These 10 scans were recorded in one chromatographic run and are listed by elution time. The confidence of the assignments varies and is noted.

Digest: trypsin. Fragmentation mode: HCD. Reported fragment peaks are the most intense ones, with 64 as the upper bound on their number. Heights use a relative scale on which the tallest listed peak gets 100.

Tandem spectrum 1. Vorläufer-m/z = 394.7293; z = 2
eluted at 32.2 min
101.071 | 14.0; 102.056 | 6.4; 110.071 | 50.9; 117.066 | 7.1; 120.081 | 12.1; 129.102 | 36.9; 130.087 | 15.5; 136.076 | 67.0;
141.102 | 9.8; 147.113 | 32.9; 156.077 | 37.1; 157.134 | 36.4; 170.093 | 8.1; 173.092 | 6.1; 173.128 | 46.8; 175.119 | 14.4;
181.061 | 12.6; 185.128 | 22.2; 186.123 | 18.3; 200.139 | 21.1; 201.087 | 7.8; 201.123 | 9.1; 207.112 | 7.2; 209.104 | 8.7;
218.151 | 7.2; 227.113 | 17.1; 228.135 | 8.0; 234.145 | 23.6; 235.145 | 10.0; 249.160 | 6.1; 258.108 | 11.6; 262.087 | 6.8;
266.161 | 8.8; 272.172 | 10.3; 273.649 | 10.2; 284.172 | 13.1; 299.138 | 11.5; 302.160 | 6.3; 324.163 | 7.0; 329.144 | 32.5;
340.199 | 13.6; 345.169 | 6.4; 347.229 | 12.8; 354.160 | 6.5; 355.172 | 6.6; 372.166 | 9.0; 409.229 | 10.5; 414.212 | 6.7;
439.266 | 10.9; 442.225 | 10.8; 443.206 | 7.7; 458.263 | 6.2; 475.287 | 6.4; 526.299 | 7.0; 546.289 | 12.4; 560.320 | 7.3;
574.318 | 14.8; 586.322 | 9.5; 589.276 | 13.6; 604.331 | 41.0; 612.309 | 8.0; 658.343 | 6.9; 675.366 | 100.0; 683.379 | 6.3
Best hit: IAEQISK
Match confidence: 0.85
Lower-ranked matches: LAEQISK (0.10)
Mass alone cannot separate the I and L versions.
Monoisotopic mass: 787.4440 Da
Assigned peaks (top candidate):
147.113,y1
234.145,y2
347.229,y3
475.287,y4
604.331,y5
675.366,y6
185.128,b2
442.225,b4
129.102,y1-H2O
130.087,y1-NH3
458.263,y4-NH3
586.322,y5-H2O
658.343,y6-NH3
157.134,a2
329.144,internal-AEQ
101.071,imm Q
102.056,imm E

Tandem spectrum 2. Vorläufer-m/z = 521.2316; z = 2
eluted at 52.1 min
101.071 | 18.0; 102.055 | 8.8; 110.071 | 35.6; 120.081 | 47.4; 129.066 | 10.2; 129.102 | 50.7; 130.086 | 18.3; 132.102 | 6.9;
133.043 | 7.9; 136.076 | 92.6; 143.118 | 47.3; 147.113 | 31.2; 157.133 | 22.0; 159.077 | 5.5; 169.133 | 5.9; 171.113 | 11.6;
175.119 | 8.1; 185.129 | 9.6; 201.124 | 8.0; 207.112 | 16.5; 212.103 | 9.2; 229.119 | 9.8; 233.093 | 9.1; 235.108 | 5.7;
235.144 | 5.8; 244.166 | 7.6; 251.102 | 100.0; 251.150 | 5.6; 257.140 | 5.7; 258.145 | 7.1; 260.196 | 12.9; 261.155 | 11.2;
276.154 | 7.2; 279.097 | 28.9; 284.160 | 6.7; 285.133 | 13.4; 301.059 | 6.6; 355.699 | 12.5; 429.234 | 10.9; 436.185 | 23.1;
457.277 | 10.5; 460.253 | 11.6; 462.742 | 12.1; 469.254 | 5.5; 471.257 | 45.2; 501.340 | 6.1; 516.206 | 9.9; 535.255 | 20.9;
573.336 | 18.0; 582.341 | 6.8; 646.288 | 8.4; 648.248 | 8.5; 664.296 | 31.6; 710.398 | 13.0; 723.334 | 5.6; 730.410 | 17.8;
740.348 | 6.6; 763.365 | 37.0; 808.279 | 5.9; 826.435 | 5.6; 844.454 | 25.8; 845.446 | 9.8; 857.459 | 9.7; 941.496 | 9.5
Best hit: DYVEVC[+57.0215]EK
Match confidence: 0.95
Lower-ranked matches: -
Monoisotopic mass: 1040.4485 Da
Assigned peaks:
147.113,y1
276.154,y2
436.185,y3
535.255,y4
664.296,y5
763.365,y6
279.097,b2
129.102,y1-H2O
130.086,y1-NH3
258.145,y2-H2O
646.288,y5-H2O
251.102,a2
102.055,imm E
133.043,imm C(cam)
136.076,imm Y

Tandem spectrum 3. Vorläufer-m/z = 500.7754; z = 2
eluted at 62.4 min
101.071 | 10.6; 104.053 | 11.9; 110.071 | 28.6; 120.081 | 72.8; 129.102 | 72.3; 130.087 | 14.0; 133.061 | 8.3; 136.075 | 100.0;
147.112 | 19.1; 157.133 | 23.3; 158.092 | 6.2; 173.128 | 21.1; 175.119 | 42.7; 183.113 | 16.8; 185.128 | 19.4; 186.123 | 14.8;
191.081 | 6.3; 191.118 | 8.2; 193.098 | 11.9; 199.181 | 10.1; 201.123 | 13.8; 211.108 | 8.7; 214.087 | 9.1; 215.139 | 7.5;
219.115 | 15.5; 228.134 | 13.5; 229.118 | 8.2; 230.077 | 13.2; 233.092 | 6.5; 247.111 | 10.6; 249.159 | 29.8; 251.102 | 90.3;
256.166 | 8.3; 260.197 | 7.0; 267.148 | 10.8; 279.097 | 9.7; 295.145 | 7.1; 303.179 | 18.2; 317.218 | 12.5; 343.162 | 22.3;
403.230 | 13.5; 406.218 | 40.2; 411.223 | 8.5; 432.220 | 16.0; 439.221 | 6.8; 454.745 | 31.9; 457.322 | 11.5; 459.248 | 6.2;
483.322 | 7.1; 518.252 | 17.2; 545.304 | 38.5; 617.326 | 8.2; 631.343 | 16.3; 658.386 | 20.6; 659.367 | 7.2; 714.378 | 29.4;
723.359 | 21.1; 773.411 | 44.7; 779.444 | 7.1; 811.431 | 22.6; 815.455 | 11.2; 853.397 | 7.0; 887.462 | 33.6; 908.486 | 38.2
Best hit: LNDLLEQR
Match confidence: 0.98
Lower-ranked matches: -
Monoisotopic mass: 999.5349 Da
Assigned peaks:
175.119,y1
303.179,y2
432.220,y3
545.304,y4
658.386,y5
773.411,y6
887.462,y7
228.134,b2
343.162,b3
158.092,y1-NH3
211.108,b2-NH3
439.221,b4-NH3
101.071,imm Q
Probably co-isolated: DYEGKPPPVDLDR, charge 3, m/z 500.91; its peaks: b2 279.097, y3 403.230, y5 617.326, y6 714.378, y7 811.431, y8 908.486

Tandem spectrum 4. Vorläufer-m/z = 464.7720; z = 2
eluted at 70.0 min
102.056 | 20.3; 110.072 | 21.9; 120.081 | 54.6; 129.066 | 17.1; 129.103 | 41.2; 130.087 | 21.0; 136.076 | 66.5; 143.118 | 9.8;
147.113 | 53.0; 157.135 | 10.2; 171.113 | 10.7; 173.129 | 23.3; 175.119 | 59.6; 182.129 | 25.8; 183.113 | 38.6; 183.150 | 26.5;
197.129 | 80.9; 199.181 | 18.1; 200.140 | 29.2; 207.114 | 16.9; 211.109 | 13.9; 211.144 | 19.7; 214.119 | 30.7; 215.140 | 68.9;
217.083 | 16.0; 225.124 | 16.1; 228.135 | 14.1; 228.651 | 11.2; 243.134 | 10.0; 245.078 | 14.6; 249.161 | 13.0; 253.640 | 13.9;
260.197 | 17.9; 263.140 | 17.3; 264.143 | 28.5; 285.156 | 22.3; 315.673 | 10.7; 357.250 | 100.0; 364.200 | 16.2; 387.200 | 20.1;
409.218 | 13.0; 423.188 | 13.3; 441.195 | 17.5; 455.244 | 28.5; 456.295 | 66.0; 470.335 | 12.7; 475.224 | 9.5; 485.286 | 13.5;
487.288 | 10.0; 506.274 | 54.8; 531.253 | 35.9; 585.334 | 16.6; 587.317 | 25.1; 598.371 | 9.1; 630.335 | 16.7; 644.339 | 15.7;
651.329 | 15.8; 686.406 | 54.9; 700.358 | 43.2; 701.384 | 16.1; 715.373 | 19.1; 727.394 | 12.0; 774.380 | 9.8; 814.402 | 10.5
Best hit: EIDTIPIK
Match confidence: 0.85
Lower-ranked matches: -
Monoisotopic mass: 927.5277 Da
Assigned peaks:
147.113,y1
260.197,y2
357.250,y3
470.335,y4
686.406,y6
243.134,b2
129.103,y1-H2O
130.087,y1-NH3
225.124,b2-H2O
441.195,b4-H2O
102.056,a1
215.140,a2

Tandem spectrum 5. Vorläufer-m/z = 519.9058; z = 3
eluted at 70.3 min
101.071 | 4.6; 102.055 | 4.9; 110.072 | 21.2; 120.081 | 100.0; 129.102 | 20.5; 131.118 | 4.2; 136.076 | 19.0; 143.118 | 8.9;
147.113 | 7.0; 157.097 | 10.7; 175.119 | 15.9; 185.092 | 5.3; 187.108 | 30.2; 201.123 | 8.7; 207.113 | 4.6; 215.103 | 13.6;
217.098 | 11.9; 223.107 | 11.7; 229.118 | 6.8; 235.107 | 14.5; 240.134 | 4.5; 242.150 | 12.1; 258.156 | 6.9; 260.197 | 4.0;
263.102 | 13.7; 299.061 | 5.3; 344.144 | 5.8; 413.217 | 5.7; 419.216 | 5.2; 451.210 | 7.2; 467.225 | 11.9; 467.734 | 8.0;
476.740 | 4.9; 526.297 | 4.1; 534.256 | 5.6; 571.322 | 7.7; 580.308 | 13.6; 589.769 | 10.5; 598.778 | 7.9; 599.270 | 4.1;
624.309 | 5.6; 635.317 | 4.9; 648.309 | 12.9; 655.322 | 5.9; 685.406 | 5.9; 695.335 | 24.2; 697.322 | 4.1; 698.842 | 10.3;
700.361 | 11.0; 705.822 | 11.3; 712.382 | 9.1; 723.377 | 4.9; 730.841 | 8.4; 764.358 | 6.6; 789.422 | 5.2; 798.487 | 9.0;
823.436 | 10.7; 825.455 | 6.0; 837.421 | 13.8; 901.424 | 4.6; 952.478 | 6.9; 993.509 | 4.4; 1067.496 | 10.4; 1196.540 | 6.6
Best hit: FDVEDEKDIYER
Match confidence: 0.99
Lower-ranked matches: -
Monoisotopic mass: 1556.6995 Da
Assigned peaks:
175.119,y1
467.225,y3
580.308,y4
695.335,y5
823.436,y6
952.478,y7
476.740,y7++
1067.496,y8
534.256,y8++
1196.540,y9
598.778,y9++
648.309,y10++
705.822,y11++
263.102,b2
467.734,y7-H2O++
589.769,y9-H2O++
235.107,a2
187.108,internal-DV-CO
201.123,internal-VE-CO
215.103,internal-DV
229.118,internal-VE
344.144,internal-DVE
102.055,imm E
120.081,imm F
136.076,imm Y

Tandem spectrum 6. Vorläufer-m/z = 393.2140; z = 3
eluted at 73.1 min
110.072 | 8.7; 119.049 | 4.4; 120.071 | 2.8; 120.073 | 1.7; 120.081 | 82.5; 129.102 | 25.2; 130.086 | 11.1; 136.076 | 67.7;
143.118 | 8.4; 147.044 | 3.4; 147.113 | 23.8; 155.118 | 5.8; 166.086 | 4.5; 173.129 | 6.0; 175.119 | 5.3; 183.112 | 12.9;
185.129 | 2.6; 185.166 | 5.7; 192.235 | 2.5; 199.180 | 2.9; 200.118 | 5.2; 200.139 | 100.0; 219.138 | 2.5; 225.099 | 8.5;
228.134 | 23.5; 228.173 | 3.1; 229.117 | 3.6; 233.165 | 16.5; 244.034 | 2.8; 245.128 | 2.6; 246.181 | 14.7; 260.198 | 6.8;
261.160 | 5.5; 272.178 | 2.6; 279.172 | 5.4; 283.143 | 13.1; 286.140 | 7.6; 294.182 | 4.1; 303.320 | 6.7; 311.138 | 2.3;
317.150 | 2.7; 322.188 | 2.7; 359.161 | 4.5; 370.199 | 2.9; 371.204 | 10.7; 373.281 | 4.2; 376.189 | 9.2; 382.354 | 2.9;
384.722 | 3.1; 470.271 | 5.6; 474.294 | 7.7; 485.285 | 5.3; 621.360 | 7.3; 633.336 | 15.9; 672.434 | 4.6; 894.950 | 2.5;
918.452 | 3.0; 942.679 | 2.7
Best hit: no peptide assigned

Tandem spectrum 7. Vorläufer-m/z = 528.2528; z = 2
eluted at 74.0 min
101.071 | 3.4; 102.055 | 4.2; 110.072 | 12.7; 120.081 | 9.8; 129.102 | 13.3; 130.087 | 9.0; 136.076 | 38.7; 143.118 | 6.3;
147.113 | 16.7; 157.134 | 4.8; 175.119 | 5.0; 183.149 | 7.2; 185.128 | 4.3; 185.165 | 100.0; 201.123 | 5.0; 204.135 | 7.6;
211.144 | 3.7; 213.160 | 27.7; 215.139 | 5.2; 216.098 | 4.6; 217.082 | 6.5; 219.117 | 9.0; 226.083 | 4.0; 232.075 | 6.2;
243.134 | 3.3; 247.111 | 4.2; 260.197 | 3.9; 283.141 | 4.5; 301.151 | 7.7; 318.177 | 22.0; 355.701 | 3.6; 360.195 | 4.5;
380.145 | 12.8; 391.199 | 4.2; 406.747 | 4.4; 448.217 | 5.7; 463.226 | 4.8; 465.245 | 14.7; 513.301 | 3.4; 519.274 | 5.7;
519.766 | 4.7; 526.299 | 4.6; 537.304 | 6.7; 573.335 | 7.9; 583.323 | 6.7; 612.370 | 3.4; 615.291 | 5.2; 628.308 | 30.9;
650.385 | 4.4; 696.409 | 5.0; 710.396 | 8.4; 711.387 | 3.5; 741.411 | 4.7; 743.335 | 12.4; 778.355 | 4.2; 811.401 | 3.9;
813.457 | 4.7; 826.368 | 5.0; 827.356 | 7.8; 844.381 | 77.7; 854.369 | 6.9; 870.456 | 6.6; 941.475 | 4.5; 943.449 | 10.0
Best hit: QVC[+57.0215]VQYMK
Match confidence: 0.35
Lower-ranked matches: -
Assigned peaks:
147.113,y1
615.291,b5
778.355,b6
129.102,y1-H2O
130.087,y1-NH3
101.071,a1
136.076,imm Y

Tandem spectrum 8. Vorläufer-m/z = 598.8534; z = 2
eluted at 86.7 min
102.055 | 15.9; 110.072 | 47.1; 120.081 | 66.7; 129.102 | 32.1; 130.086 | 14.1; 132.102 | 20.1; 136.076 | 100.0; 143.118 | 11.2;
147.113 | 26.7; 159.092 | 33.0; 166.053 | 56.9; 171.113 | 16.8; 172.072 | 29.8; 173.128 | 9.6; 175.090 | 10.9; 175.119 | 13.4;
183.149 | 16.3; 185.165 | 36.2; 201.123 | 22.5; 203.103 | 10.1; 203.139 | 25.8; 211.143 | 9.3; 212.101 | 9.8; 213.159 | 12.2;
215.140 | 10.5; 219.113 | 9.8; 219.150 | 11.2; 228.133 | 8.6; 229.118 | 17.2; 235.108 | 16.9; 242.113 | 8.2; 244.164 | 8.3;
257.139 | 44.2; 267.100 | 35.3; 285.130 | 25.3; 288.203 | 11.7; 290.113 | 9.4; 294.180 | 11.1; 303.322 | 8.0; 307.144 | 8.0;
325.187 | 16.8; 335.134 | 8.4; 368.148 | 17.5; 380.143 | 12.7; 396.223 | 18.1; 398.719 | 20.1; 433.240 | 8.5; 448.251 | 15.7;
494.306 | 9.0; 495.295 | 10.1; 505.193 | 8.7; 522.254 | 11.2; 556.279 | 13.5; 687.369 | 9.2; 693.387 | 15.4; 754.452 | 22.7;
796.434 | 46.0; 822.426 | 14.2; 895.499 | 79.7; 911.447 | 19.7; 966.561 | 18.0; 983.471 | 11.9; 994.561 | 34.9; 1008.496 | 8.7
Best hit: no peptide assigned

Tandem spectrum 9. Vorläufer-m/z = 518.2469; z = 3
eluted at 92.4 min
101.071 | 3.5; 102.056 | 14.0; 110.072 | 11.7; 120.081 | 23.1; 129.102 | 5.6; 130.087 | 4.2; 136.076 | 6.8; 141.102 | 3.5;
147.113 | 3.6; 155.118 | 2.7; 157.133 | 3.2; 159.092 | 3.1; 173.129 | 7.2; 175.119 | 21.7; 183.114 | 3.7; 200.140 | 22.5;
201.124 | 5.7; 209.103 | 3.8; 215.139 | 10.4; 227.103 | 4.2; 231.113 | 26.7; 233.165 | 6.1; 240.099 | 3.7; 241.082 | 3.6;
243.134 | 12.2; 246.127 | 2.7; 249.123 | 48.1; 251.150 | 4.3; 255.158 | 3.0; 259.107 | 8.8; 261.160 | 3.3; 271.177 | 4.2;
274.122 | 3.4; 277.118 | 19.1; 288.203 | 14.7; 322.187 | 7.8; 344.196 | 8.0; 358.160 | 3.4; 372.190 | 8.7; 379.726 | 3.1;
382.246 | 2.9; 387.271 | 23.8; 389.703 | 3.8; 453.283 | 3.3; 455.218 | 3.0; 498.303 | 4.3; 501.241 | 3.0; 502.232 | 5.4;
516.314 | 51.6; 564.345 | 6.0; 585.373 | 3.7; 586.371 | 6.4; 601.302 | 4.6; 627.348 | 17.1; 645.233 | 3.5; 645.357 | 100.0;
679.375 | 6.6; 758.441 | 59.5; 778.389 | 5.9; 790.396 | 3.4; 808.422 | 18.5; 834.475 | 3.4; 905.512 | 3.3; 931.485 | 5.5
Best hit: no reliable match

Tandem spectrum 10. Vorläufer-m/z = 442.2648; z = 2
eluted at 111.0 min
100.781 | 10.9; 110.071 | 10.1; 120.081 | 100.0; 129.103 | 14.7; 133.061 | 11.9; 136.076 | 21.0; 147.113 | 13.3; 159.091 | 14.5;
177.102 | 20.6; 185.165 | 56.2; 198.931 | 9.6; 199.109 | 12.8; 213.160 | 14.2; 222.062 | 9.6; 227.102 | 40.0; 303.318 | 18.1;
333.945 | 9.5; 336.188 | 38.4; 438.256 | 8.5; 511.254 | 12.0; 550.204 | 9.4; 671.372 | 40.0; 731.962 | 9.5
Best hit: no confident match